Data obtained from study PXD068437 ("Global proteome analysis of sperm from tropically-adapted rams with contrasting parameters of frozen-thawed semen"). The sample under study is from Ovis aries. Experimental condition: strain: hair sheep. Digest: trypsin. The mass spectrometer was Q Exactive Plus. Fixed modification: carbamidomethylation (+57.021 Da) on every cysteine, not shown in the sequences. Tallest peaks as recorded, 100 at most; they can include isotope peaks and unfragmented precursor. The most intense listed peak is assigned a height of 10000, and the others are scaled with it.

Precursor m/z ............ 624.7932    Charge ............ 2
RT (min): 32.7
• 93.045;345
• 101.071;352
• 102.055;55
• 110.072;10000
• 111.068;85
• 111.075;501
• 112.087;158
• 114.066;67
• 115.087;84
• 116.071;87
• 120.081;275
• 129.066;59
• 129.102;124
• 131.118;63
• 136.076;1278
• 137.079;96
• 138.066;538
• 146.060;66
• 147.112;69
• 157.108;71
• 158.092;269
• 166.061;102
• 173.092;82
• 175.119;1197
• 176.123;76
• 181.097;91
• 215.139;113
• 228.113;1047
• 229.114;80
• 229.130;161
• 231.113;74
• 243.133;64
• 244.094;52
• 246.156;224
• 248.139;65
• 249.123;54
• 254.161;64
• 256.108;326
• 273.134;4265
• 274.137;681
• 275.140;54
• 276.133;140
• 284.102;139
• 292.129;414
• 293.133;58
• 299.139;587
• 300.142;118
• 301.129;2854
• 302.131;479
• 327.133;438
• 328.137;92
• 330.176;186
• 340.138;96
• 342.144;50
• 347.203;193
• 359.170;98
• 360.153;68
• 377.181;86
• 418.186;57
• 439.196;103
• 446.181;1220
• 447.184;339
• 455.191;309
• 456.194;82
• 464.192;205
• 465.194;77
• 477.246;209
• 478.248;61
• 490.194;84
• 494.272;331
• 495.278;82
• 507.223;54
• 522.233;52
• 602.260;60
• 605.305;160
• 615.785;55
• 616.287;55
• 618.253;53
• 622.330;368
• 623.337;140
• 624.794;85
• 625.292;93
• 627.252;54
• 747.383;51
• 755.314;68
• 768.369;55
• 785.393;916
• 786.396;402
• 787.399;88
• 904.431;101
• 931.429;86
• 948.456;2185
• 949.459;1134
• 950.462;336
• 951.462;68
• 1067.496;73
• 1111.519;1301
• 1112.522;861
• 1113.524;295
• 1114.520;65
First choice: HYYYQFTAR
Match confidence: 0.99
PTMs: none
Mass error: -0.4 ppm
Cleavages seen: 8 of 8
Measured neutral mass: 1247.572 Da
Order not shown by the fragments: none
Fragment matches:
110.072 immonium H
273.134 a2+
301.129 b2+
948.456 y7+
1111.519 y8+
136.076 immonium Y
446.181 b3-H2O+
175.119 y1+
949.459 y7+ isotope
785.393 y6+
1112.522 y8+ isotope
274.137 a2+ isotope
299.139 YY-CO internal
111.075 immonium H isotope
302.131 b2+ isotope
327.133 YY internal
292.129 YQ internal
786.396 y6+ isotope
622.330 y5+
101.071 immonium Q
447.184 b3-H2O+ isotope
950.462 y7+ 2nd isotope
494.272 y4+
455.191 YYQ internal
1113.524 y8+ 2nd isotope
120.081 immonium F
158.092 y1-NH3+
246.156 y2+
477.246 y4-NH3+
464.192 b3+
347.203 y3+
330.176 y3-NH3+
229.130 y2-NH3+
605.305 y5-NH3+
112.087 immonium R-NH3
623.337 y5+ isotope
276.133 QF internal
300.142 YY-CO internal isotope
439.196 YQF internal
359.170 QFT-H2O internal
137.079 immonium Y isotope
625.292 precursor++ isotope
328.137 YY internal isotope
787.399 y6+ 2nd isotope
377.181 QFT internal
931.429 y7-NH3+
624.794 precursor++
490.194 YYY internal
495.278 y4+ isotope
456.194 YYQ internal isotope
173.092 TA internal
465.194 b3+ isotope
176.123 y1+ isotope
231.113 FT-H2O internal
157.108 y1-H2O+
755.314 b5+
951.462 y7+ 3rd isotope
248.139 QF-CO internal
1114.520 y8+ 3rd isotope
478.248 y4-NH3+ isotope
602.260 YYQF internal
293.133 YQ internal isotope
768.369 y6-NH3+
616.287 precursor-H2O++ isotope
615.785 precursor-H2O++
627.252 b4+
275.140 a2+ 2nd isotope
249.123 FT internal
618.253 YYYQ internal